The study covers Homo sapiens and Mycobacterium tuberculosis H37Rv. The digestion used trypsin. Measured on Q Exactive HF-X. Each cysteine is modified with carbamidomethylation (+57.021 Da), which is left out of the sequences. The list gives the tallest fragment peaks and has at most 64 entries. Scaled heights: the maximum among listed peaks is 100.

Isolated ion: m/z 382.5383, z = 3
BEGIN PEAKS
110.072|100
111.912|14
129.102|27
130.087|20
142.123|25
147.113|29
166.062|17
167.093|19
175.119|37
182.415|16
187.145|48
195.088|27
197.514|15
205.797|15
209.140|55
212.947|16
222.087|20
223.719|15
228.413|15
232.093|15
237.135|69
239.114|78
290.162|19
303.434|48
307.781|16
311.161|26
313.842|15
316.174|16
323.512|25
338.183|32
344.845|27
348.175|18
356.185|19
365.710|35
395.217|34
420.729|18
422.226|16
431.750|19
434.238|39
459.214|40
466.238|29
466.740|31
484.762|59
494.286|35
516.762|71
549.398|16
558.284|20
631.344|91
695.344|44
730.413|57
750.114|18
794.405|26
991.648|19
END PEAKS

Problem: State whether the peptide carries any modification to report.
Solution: Yes, report oxidation on M8.

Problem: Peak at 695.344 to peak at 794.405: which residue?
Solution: The gap equals 99.061 and corresponds to valine (V), which has a residue mass of 99.068.

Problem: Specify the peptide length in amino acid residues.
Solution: Number of residues: 9.

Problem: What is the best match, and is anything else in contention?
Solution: ITHVHVHM[+15.9949]R (prob. 0.98)

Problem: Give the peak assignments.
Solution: [(110.072, "imm. H"), (631.344, "y5-CH4SO+"), (516.762, "y8++"), (484.762, "y8-CH4SO++"), (730.413, "y6-CH4SO+"), (187.145, "a2+"), (695.344, "y5+"), (459.214, "y3+"), (434.238, "y7-CH4SO++"), (175.119, "y1+"), (494.286, "y4-CH4SO+"), (395.217, "y3-CH4SO+"), (338.183, "int. THV"), (466.740, "y7++ isotope"), (466.238, "y7++"), (344.845, "y8+++"), (311.161, "y7+++"), (794.405, "y6+"), (558.284, "y4+"), (348.175, "y5++"), (316.174, "y5-CH4SO++")]